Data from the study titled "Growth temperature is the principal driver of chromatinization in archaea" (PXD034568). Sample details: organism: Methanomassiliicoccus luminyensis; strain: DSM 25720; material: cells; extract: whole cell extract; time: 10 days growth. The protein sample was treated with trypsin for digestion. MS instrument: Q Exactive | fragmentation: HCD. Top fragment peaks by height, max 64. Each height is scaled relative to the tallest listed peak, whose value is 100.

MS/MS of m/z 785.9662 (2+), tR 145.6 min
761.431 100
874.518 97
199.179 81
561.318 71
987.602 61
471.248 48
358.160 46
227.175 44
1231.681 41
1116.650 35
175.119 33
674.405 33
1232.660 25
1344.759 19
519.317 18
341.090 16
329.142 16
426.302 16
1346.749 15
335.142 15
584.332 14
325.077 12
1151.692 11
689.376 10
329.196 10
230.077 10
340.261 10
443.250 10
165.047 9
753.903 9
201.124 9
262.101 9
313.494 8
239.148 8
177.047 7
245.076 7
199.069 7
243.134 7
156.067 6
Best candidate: LLLDELLSLGVVMR
Confidence in the match: 99%
Competing matches: n/a
Theoretical neutral mass: 1569.9164 Da | Precursor error: +0.9 ppm | Share of listed intensity explained: 76% | Bonds covered: 9 of 13 | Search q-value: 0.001 | Measured neutral mass: 1569.918 Da | Order not fixed by the main ion series: G10-M13
Peak assignments:
y1 175.119
a2 199.179
int LS 201.124
b2 227.175
int EL 243.134
int DE 245.076
b3 340.261
int LDE 358.160
int ELLS 443.250
int LLDE 471.248
y5 561.318
b5 584.332
y6 674.405
y7 761.431
y8 874.518
y9 987.602
y10 1116.650
y11 1231.681
y12 1344.759